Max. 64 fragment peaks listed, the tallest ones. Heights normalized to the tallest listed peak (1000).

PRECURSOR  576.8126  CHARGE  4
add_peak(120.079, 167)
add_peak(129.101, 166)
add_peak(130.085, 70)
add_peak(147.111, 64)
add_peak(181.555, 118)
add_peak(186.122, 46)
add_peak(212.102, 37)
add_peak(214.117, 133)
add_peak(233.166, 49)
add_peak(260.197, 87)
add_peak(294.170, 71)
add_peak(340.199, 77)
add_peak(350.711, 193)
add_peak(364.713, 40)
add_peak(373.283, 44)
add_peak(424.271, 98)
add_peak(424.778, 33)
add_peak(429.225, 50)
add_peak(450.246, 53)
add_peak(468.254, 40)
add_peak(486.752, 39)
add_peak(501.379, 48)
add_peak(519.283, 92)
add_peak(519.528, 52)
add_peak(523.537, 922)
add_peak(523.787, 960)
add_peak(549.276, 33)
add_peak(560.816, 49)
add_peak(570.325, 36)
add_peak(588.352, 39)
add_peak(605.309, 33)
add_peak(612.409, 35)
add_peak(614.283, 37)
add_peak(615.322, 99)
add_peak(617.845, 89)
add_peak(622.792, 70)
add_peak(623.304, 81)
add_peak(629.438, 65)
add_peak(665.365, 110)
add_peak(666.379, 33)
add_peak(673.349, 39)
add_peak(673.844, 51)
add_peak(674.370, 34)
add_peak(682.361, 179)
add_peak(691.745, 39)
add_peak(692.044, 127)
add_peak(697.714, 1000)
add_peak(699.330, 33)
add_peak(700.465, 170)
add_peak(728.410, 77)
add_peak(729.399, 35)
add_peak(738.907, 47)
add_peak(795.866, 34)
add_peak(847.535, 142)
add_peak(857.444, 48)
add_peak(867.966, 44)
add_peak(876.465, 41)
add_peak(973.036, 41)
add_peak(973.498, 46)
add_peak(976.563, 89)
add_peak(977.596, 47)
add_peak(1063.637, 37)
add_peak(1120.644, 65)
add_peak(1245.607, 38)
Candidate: GGVPGGKQFIENGSEFAQKLLK
Estimated probability: 99%
Could also be: none
Modifications: none
Chemical formula: C104H166N28O31
Precursor mass error: -2.6 ppm
Matched intensity: 73%
Cleavages seen: 14 of 21
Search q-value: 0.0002
Source protein: Extracellular glycoprotein lacritin (LACRT, Q9GZZ8)
Residues: 108-129
Protein's organism: Homo sapiens
Residues whose order the peaks leave open: G1-V3, G5-K7, Q8-F9, G13-E15
Identified fragments: 697.714 [y19+++] | 523.787 [y19++++ isotope] | 523.537 [y19++++] | 682.361 [y12++] | 700.465 [y6] | 120.079 [imm F] | 129.101 [y1-H2O] | 847.535 [y7] | 214.117 [b3] | 665.365 [y18+++] | 615.322 [internal PGGKQF] | 424.271 [y7++] | 617.845 [y11++] | 260.197 [y2] | 340.199 [internal PGGK] | 130.085 [y1-NH3] | 629.438 [y5] | 1120.644 [y10] | 147.111 [y1] | 673.844 [y12-NH3++] | 560.816 [y10++] | 501.379 [y4] | 738.907 [y13++] | 186.122 [a3] | 373.283 [y3] | 867.966 [y15-NH3++] | 876.465 [y15++] | 468.254 [internal PGGKQ] | 673.349 [y12-H2O++] | 212.102 [internal PGG] | 612.409 [y5-NH3]

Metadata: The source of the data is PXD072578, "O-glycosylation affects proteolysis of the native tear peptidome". The analysed material came from Homo sapiens. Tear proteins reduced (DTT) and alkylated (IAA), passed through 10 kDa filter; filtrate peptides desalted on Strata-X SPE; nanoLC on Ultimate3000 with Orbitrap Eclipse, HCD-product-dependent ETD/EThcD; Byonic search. There was no protease digestion in this experiment. MS instrument: Orbitrap Eclipse | fragmentation: HCD.